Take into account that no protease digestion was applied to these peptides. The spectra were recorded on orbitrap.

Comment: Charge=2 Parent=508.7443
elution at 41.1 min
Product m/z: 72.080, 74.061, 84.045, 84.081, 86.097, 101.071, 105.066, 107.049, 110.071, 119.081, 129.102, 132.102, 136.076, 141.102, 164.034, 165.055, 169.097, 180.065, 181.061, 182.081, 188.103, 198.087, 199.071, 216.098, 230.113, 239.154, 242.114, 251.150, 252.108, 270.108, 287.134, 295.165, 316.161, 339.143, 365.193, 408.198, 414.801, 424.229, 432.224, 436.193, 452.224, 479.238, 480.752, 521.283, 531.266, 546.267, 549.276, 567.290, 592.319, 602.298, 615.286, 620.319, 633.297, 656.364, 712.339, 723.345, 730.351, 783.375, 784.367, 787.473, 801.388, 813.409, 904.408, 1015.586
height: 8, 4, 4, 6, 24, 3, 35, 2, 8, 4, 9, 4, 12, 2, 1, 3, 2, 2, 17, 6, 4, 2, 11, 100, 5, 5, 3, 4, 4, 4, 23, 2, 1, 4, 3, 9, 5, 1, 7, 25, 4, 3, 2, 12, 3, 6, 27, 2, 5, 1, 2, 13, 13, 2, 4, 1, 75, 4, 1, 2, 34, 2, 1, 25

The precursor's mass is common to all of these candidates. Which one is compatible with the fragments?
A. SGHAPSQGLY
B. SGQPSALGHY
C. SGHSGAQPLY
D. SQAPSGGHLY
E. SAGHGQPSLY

Option D: SQAPSGGHLY. Matched b and y fragment ions: 2 for A, 1 for B, 2 for C, 9 for D and 4 for E.

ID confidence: 99%
Interpreted peaks:
b2: 216.098
y7: 730.351
y8: 801.388
int PSGGHL: 549.276
int PSGGH: 436.193
Imm-L/I: 86.097
b3: 287.134
y6: 633.297
Imm-Y: 136.076
b2-NH3: 199.071
Imm-H: 110.071
y3: 432.224
y5: 546.267
y1: 182.081
b3-NH3: 270.108
a2: 188.103
Imm-Q-NH3: 84.045
int SGGH: 339.143
y8-H2O: 783.375
int HL: 251.150
y7-H2O: 712.339
int GGH: 252.108
int GGHL: 365.193
int PSG: 242.114
Imm-Q: 101.071
b2-H2O: 198.087
int AP: 169.097
int AP-CO: 141.102
y2: 295.165
y6-H2O: 615.286